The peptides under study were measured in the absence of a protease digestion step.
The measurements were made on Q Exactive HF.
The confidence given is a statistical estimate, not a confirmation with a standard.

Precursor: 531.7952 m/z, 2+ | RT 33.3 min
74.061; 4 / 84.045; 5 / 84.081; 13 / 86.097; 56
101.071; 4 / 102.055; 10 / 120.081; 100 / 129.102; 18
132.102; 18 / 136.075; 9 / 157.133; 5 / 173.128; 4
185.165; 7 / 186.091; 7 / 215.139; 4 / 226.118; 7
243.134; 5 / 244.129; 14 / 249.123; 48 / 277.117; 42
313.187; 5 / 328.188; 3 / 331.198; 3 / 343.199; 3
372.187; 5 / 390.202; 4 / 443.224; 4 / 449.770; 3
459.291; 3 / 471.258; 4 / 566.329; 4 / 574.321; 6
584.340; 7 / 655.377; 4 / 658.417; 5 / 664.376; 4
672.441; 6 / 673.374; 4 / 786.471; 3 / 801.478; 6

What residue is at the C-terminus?
L/I (leucine or isoleucine).

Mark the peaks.
84.05: imm. E-H2O | 84.08: imm. K-NH3 | 86.10: imm. L/I | 101.07: imm. Q | 102.06: imm. E | 120.08: imm. F | 132.10: y1 | 215.14: internal-EL-CO | 243.13: internal-EL | 244.13: internal-DK | 249.12: a2 | 277.12: b2 | 313.19: y3-H2O | 328.19: y6-H2O++ | 331.20: y3 | 343.20: internal-VDK | 372.19: b3-H2O | 390.20: b3 | 443.22: internal-DKQA | 459.29: y4 | 471.26: b4-H2O | 574.32: y5 | 655.38: y6-H2O | 786.47: y7

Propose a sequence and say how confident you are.
FELVDKQAL
ID confidence: almost certain
Lower-ranked matches: nothing close

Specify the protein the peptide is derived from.
Zinc finger protein 148 (ZNF148, Q9UQR1), residues 427 to 435.